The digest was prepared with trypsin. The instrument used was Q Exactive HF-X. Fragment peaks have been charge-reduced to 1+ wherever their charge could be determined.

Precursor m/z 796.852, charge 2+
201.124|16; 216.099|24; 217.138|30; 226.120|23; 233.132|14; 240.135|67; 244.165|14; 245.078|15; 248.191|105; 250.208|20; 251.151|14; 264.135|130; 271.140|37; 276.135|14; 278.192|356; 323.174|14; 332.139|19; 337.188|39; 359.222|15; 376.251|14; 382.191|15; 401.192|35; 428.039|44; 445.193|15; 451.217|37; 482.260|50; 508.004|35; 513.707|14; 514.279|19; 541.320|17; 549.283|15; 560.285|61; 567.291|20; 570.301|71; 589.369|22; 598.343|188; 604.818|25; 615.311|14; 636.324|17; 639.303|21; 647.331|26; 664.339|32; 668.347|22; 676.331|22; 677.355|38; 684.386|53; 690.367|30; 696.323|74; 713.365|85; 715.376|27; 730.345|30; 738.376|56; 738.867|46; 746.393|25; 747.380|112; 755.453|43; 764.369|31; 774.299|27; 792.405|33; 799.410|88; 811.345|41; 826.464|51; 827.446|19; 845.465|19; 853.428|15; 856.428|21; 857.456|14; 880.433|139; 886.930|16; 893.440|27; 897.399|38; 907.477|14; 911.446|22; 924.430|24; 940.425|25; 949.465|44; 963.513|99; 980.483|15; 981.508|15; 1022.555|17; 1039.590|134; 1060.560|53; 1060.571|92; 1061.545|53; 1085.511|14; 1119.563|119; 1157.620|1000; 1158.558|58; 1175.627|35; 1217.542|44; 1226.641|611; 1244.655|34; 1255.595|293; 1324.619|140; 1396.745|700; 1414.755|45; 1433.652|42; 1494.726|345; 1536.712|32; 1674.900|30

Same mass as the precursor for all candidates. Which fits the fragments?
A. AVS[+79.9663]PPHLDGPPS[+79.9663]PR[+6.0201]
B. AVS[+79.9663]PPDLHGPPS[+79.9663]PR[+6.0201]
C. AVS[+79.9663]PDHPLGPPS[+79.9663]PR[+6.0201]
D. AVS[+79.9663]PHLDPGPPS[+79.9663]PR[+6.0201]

The answer is A, AVS[+79.9663]PPHLDGPPS[+79.9663]PR[+6.0201]. For the b and y ions, the match counts are 9 for A, 7 for B, 7 for C and 7 for D.

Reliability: 99%
Ion assignments:
240.14  b3-98
251.15  int(HL)
278.19  y2
337.19  b4-98
445.19  y3
482.26  y9-98^2
541.32  y5-98
560.29  int(PPHLD)
598.34  y6-98
639.30  y5
684.39  b7-98
696.32  y6
713.37  y7-98
799.41  b8-98
811.35  y7
826.46  y8-98
856.43  b9-98
897.40  b8
924.43  y8
963.51  y9-98
1060.56  y10-98
1157.62  y11-98
1158.56  y10
1217.54  b12-98
1255.60  y11
1324.62  y12-98